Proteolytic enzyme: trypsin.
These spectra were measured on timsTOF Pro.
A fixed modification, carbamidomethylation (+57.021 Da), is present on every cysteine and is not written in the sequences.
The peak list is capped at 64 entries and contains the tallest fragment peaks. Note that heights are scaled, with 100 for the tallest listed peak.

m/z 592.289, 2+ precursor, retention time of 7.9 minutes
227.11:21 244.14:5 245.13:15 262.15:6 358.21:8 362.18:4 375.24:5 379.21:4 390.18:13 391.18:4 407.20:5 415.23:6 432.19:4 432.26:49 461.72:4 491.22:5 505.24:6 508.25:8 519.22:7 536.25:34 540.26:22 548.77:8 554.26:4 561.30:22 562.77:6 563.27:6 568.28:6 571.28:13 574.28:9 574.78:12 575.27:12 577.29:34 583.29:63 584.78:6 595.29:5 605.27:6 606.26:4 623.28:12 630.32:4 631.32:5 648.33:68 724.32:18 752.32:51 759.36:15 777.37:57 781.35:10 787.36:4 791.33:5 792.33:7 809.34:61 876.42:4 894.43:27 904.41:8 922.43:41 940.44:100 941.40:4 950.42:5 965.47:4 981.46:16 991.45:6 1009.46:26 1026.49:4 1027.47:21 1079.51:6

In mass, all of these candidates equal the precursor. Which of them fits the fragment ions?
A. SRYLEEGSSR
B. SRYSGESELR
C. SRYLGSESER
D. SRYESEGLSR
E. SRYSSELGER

Final answer: D, SRYESEGLSR.

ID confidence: firm, 99%
Fragment matches: {"262.15": "y2", "375.24": "y3", "432.26": "y4", "561.30": "y5", "648.33": "y6", "777.37": "y7", "940.44": "y8", "548.77": "y9^2", "244.14": "b2", "407.20": "b3", "536.25": "b4", "623.28": "b5", "752.32": "b6", "809.34": "b7", "922.43": "b8", "461.72": "b8^2", "1009.46": "b9", "505.24": "b9^2", "245.13": "y2-NH3", "358.21": "y3-NH3", "415.23": "y4-NH3", "630.32": "y6-H2O", "759.36": "y7-H2O", "1079.51": "y9-NH3", "540.26": "y9-NH3^2", "227.11": "b2-NH3", "390.18": "b3-NH3", "519.22": "b4-NH3", "605.27": "b5-H2O", "791.33": "b7-H2O", "904.41": "b8-H2O", "991.45": "b9-H2O", "379.21": "a3", "508.25": "a4", "595.29": "a5", "724.32": "a6", "781.35": "a7", "894.43": "a8", "981.46": "a9", "583.29": "prec-H2O^2"}